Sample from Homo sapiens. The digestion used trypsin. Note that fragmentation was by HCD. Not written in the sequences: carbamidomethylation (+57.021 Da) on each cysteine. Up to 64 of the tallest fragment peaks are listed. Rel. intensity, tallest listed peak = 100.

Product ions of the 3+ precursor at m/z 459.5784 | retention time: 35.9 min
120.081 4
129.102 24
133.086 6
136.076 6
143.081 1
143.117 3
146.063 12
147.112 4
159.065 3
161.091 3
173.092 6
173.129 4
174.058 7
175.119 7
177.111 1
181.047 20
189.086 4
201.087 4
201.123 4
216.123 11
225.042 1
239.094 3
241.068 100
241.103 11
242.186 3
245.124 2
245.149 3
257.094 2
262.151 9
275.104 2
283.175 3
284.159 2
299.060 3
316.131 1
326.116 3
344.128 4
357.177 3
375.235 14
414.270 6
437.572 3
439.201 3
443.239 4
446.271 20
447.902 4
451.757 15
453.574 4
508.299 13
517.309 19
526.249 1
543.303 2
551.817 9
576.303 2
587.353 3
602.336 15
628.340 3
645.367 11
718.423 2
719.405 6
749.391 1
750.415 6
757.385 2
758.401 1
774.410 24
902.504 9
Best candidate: (ac)-MTSIKEQAAISR, high
Mods: acetylation on the N-terminus | Monoisotopic mass: 1375.7130 Da | Precursor error: +0.3 ppm | Backbone bonds with an ion: 11 of 11 | Protein match: Armadillo-like helical domain containing protein 1 (ARMH1, Q6PIY5) | Protein positions: 1-12 | Measured neutral mass: 1375.713 Da
Explained peaks: 774.410 y7; 446.271 y4; 517.309 y5; 602.336 y11++; 451.757 y8++; 375.235 y3; 508.299 y9++; 146.063 a1; 645.367 y6; 902.504 y8; 551.817 y10++; 262.151 y2; 174.058 b1; 175.119 y1; 173.129 internal SI-CO; 344.128 b3-H2O; 453.574 precursor-H2O+++; 443.239 y8-NH3++; 201.123 internal SI; 189.086 internal TS; 161.091 internal TS-CO; 242.186 internal IK; 628.340 y6-NH3; 543.303 y10-NH3++; 245.124 y2-NH3; 275.104 b2; 257.094 b2-H2O; 757.385 y7-NH3; 143.081 internal AA